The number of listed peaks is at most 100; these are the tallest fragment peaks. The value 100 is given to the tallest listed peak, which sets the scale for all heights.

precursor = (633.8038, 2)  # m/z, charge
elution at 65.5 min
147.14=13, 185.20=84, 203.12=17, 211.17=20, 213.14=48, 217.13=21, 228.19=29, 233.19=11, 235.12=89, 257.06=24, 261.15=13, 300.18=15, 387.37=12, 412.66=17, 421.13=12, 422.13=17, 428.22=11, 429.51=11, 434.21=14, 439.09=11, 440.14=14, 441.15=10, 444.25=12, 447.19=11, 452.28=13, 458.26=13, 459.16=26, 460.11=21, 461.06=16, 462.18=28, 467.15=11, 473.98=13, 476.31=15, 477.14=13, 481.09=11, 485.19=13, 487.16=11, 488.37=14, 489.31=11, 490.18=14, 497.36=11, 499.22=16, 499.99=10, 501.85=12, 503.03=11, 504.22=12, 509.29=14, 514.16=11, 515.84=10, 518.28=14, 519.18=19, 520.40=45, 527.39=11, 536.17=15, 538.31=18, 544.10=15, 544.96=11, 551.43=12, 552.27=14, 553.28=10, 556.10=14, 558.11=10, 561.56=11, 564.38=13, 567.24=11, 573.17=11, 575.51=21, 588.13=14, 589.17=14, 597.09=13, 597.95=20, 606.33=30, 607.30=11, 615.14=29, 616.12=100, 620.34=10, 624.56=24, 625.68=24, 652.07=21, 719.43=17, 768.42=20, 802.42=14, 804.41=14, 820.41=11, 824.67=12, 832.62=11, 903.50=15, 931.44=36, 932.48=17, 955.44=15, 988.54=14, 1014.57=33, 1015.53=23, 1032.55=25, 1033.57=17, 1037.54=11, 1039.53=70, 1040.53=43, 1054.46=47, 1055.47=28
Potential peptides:
1. VLVDHFGYTTD	secure
Mods: none; Calculated mass: 1265.5928 Da; Precursor error: +0.2 ppm; Matched intensity: 27%; Termini: one end was not made by the enzyme; Stretches of unproven order: V1-L2, D4-H5, F6-G7, T10-D11
Ion assignments: a2 (185.20) | b2 (213.14) | y2-H2O (217.13) | y2 (235.12) | y4 (499.22) | b5 (564.38) | b7 (768.42) | b8 (931.44) | b8 isotope (932.48) | y8 (955.44) | b9-H2O (1014.57) | b9-H2O isotope (1015.53) | b9 (1032.55) | b9 isotope (1033.57) | y9 (1054.46) | y9 isotope (1055.47)

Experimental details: Experimental condition: material: plasma extracellular vesicles. The peptides come from proteins digested with trypsin. Acquisition details: instrument Orbitrap Fusion Lumos, fragmentation HCD. Low-resolution MS/MS; allow 0.5 m/z on fragment masses.